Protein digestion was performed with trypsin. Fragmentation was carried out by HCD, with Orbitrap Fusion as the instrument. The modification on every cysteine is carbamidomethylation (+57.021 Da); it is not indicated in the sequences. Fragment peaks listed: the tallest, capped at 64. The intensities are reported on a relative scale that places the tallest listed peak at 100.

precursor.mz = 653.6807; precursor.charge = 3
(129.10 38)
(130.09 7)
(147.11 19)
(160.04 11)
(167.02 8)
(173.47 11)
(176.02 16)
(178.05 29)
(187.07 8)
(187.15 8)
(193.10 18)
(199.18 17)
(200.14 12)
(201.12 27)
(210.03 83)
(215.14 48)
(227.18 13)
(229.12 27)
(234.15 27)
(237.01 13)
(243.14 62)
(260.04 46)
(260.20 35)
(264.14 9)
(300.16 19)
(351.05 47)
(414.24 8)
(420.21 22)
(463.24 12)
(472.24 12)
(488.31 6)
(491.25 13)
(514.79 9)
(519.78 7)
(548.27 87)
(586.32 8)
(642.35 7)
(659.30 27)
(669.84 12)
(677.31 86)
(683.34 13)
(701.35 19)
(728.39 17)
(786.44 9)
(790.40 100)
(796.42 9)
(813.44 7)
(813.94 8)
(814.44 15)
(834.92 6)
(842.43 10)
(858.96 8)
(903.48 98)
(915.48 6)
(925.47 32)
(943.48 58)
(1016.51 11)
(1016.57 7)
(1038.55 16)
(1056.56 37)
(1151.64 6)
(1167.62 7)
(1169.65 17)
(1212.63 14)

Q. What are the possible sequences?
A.
1. IEIDKENTIIIEGAGESK - confident, 99%

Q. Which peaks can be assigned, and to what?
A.
y1-H2O 129.10
y1-NH3 130.09
y1 147.11
EG internal 187.07
II-CO internal 199.18
ID-CO internal 201.12
a2 215.14
II internal 227.18
ID internal 229.12
y2 234.15
b2 243.14
IEG internal 300.16
y4 420.21
b8-H2O++ 463.24
b8++ 472.24
y5 491.25
b9-H2O++ 519.78
y6 548.27
y7-H2O 659.30
y7 677.31
b6 728.39
y8 790.40
a7 814.44
b7 842.43
y16++ 858.96
y9 903.48
a8 915.48
b8-H2O 925.47
b8 943.48
y10 1016.57
b9-H2O 1038.55
b9 1056.56
b10-H2O 1151.64
b10 1169.65